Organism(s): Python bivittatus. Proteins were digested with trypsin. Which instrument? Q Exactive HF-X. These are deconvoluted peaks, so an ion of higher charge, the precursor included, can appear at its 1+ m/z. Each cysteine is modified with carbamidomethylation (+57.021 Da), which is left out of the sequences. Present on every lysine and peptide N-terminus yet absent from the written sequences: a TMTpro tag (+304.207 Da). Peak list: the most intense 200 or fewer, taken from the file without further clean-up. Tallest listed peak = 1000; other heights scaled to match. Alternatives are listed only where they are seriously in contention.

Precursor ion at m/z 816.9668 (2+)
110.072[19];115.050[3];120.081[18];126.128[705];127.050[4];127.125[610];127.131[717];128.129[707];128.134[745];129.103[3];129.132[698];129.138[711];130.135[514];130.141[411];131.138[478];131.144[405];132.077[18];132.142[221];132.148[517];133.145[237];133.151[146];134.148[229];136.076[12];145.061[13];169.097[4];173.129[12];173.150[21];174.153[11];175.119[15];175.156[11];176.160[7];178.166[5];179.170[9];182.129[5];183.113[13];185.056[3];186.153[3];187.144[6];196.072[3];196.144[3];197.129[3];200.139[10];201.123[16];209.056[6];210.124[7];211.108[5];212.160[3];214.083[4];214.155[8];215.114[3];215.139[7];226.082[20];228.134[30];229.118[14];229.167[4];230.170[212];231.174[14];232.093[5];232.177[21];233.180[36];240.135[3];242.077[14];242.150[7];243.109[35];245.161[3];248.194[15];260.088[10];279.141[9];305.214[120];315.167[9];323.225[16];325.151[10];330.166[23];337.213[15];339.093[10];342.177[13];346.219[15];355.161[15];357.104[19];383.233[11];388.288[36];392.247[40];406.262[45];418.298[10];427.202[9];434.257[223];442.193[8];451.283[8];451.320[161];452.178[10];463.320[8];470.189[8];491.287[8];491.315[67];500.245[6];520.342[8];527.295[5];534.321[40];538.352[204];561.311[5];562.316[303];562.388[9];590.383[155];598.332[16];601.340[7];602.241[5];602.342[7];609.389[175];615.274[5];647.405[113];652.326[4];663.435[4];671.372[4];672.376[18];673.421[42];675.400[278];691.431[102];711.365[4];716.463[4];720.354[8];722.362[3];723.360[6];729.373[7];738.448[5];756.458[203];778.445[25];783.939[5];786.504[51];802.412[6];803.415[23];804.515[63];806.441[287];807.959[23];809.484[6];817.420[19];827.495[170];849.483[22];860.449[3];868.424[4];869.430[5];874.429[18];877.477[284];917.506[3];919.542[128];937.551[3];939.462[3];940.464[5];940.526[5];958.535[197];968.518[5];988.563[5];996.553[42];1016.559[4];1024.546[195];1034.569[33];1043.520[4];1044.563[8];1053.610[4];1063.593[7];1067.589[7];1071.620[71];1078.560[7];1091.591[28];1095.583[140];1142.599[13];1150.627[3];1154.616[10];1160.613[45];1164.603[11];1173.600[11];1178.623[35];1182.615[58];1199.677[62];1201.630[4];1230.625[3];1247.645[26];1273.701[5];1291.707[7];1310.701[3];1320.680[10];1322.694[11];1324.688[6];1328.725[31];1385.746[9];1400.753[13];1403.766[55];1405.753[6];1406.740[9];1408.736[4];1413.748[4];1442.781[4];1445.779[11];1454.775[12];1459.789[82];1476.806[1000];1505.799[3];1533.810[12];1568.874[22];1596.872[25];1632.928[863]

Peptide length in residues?
Residue count: 9.

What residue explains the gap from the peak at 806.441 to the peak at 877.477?
The difference is 71.036, which corresponds to alanine (A), residue mass 71.037.

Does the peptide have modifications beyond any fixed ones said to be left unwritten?
Negative.

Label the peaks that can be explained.
451.32,y1 +K
538.35,y2 +S
609.39,y3 +A
756.46,y4 +F
827.50,y5 +A
958.54,y6 +M
1071.62,y7 +I
1199.68,y8 +Q
434.26,b1 +E
562.32,b2 +Q
675.40,b3 +I
806.44,b4 +M
877.48,b5 +A
1024.55,b6 +F
1095.58,b7 +A
1182.62,b8 +S
520.34,y2-H2O
738.45,y4-H2O
809.48,y5-H2O
940.53,y6-H2O
1053.61,y7-H2O
860.45,b5-NH3
1078.56,b7-NH3
1164.60,b8-H2O
406.26,a1
534.32,a2
647.41,a3
778.45,a4
849.48,a5
996.55,a6
1067.59,a7
1154.62,a8
807.96,p-H2O++
1632.93,p
214.16,int. QI-CO
242.15,int. QI
120.08,imm. F
305.21,intact tag
126.13,tag reporter
127.13,tag reporter
127.13,tag reporter
128.13,tag reporter
128.13,tag reporter
129.13,tag reporter
129.14,tag reporter
130.14,tag reporter
130.14,tag reporter
131.14,tag reporter
131.14,tag reporter
132.14,tag reporter
132.15,tag reporter
133.15,tag reporter
133.15,tag reporter
134.15,tag reporter

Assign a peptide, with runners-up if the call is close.
1) EQIMAFASK [0.99]

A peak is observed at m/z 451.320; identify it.
The annotation at m/z 451.320 is y1, which stands for the last residue (K), charge 1+.

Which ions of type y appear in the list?
y1, y2, y3, y4, y5, y6, y7 and y8.

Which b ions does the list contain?
b1, b2, b3, b4, b5, b6, b7 and b8.